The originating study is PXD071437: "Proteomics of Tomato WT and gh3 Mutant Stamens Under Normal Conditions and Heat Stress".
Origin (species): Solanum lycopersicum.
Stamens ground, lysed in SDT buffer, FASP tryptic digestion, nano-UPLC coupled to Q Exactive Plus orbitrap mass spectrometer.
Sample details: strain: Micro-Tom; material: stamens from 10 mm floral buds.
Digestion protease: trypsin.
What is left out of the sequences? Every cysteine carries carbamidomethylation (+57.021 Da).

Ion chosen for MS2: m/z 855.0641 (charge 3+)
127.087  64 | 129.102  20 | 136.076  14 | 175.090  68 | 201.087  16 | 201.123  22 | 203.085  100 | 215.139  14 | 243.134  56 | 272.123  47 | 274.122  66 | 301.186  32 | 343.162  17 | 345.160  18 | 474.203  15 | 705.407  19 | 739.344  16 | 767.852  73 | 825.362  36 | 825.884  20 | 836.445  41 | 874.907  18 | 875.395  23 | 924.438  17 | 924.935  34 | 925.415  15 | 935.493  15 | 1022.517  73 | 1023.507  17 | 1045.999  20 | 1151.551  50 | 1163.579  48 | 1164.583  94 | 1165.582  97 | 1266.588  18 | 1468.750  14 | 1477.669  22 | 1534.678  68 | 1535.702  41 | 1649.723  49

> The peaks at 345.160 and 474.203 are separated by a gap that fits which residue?
Delta = 129.043; match: glutamate (E) (residue mass 129.043).

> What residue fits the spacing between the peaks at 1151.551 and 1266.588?
The spacing comes out at 115.037. That corresponds to aspartate (D), residue mass 115.027.

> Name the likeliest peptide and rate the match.
AMAAEIEVVDGPNDEGEMFTRPGK - 0.99

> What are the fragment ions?
mz,ion
203.085,b2
1022.517,y9
767.852,y14^2
1534.678,y14
175.090,a2
274.122,b3
243.134,internal EI
1151.551,y10
1649.723,y15
272.123,internal AAE
836.445,y7
825.362,y15^2
924.935,y17^2 M+1
301.186,y3
1477.669,y13
129.102,y1-H2O
705.407,y6
874.907,y16^2
1266.588,y11
345.160,b4
924.438,y17^2
201.087,internal AE
739.344,y13^2
474.203,b5
215.139,internal EI-CO

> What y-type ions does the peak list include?
y3, y6, y7, y9, y10, y11, y13, y14, y15, y16 and y17.